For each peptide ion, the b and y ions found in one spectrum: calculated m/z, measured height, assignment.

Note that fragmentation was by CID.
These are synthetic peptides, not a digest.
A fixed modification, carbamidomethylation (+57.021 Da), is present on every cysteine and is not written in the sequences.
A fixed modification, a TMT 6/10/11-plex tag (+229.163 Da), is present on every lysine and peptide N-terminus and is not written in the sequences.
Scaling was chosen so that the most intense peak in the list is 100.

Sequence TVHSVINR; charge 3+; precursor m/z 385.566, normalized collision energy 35
175.119  15 <y(1)>;
284.176  85 <b(3)^2>;
289.162  12 <y(2)>;
294.677  3 <y(5)^2>;
327.692  82 <b(4)^2>;
331.218  3 <b(1)>;
363.206  27 <y(6)^2>;
377.226  27 <b(5)^2>;
402.246  73 <y(3)>;
412.741  12 <y(7)^2>;
430.286  97 <b(2)>;
433.768  6 <b(6)^2>;
490.790  6 <b(7)^2>;
501.314  48 <y(4)>;
567.345  15 <b(3)>;
588.346  100 <y(5)>

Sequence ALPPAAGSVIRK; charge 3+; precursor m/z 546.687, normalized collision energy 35
301.207  16 <b(1)>;
376.276  13 <y(1)>;
414.291  26 <b(2)>;
416.284  1 <y(5)^2>;
444.795  1 <y(6)^2>;
480.314  2 <y(7)^2>;
511.344  2 <b(3)>;
515.832  7 <y(8)^2>;
532.377  3 <y(2)>;
564.359  10 <y(9)^2>;
612.885  100 <y(10)^2>;
631.893  6 <b(11)^2>;
645.461  1 <y(3)>;
669.427  21 <y(11)^2>;
679.434  6 <b(5)>;
750.471  2 <b(6)>;
807.493  1 <b(7)>;
888.583  2 <y(6)>;
894.525  2 <b(8)>;
959.620  1 <y(7)>;
993.593  1 <b(9)>;
1127.710  3 <y(9)>;
1224.763  1 <y(10)>

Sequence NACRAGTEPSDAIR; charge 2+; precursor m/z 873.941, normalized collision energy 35
288.203  1 <y(2)>;
344.213  5 <b(1)>;
359.240  74 <y(3)>;
415.250  5 <b(2)>;
474.267  3 <y(4)>;
480.748  1 <b(7)^2>;
545.269  8 <b(8)^2>;
575.281  5 <b(3)>;
586.805  1 <y(11)^2>;
637.311  2 <b(10)^2>;
658.352  99 <y(6)>;
666.820  2 <y(12)^2>;
694.825  42 <b(11)^2>;
702.338  6 <y(13)^2>;
730.344  25 <b(12)^2>;
731.382  13 <b(4)>;
786.885  22 <b(13)^2>;
787.394  18 <y(7)>;
802.419  4 <b(5)>;
859.441  2 <b(6)>;
888.442  2 <y(8)>;
945.464  10 <y(9)>;
960.488  7 <b(7)>;
1016.501  20 <y(10)>;
1089.531  82 <b(8)>;
1172.602  1 <y(11)>;
1273.616  3 <b(10)>;
1388.643  100 <b(11)>;
1459.680  6 <b(12)>;
1572.764  18 <b(13)>

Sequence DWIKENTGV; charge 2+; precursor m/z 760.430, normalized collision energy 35
345.197  52 <b(1)>;
501.313  30 <b(4)^2>;
531.276  28 <b(2)>;
565.834  76 <b(5)^2>;
588.335  3 <y(8)^2>;
622.856  66 <b(6)^2>;
644.361  29 <b(3)>;
673.379  90 <b(7)^2>;
701.890  100 <b(8)^2>;
876.499  46 <y(6)>;
989.583  22 <y(7)>;
1001.618  9 <b(4)>;
1130.661  7 <b(5)>;
1175.662  62 <y(8)>;
1244.704  3 <b(6)>;
1345.752  10 <b(7)>